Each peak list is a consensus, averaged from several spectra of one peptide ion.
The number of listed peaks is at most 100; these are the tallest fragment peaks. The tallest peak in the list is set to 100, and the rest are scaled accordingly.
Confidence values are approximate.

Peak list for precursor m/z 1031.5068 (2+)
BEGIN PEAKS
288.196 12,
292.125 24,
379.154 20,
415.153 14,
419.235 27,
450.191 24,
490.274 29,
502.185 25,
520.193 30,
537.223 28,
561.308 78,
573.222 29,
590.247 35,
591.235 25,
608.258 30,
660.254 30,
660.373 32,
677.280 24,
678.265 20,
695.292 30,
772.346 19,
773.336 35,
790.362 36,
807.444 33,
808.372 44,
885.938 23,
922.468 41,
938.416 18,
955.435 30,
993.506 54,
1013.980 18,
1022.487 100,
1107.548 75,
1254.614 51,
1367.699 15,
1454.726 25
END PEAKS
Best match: QYSASASLFNADFVAAMIR
Match confidence: 0.99
Mods: none | Formula: C92H140N24O28S | Calculated monoisotopic mass: 2060.9990 Da | Explained intensity: 86% | Residues whose order the peaks leave open: Q1-Y2, I18-R19
Assigned peaks: y2 288.20 | y3 419.24 | y4 490.27 | y5 561.31 | y6 660.37 | y7 807.44 | y8 922.47 | y9 993.51 | y10 1107.55 | y11 1254.61 | y12 1367.70 | y13 1454.73 | y17 2+ 885.94 | b2 292.13 | b3 379.15 | b4 450.19 | b5 537.22 | b6 608.26 | b7 695.29 | b8 808.37 | b9 955.44 | b5-NH3 520.19 | b6-H2O 590.25 | b6-NH3 591.24 | b7-H2O 677.28 | b7-NH3 678.27 | b8-H2O 790.36 | b9-NH3 938.42 | precursor-H2O 2+ 1022.49

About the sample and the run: The sample was taken from Zea mays. The fragmentation method was CID.